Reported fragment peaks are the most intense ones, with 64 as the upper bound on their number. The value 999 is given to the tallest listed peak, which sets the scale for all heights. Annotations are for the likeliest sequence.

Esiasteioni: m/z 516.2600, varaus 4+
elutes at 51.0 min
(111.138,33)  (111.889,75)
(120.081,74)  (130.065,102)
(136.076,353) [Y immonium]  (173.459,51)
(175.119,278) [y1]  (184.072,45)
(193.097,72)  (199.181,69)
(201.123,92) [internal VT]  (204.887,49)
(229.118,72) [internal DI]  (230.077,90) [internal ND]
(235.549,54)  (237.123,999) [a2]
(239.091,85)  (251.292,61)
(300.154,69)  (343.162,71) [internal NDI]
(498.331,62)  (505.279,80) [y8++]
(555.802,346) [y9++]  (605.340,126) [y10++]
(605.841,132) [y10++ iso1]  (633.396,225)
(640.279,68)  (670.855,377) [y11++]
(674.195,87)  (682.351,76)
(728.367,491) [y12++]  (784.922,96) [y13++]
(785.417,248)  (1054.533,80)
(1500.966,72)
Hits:
1) TYNDIDMVTHLLAERDR, probability 90%
PTMs: none; Source protein: Trafficking kinesin-binding protein 2 (TRAK2, O60296); Protein's organism: Homo sapiens; Observed mass: 2061.011 Da

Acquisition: The sample is from Homo sapiens. Digestion was done with trypsin. These are HCD spectra.